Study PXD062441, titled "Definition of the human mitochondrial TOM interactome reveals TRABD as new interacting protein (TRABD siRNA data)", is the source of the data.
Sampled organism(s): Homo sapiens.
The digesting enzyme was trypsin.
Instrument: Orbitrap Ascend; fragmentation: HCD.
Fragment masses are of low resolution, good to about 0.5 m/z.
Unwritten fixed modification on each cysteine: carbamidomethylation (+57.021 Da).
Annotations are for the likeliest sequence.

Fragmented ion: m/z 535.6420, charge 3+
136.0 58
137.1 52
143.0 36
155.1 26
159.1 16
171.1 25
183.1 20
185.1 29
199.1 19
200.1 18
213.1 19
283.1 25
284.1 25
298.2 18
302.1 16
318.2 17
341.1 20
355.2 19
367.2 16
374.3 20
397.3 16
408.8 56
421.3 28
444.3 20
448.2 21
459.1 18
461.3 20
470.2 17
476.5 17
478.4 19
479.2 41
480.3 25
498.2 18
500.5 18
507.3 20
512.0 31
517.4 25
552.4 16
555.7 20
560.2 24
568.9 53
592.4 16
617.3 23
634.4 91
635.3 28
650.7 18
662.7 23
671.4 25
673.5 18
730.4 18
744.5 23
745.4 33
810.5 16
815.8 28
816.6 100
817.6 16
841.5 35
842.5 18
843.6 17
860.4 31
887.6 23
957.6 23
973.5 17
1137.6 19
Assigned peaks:
185.1,y1 +R(+10)
816.6,y8
408.8,y8++
887.6,y9 +A
479.2,y14+++
171.1,b2 +VA
143.0,a2
817.6,y8 M+1
Candidates:
* VAVFSTLAPGVLHGAR(+10) [tentative]
Precursor neutral mass: 1603.904 Da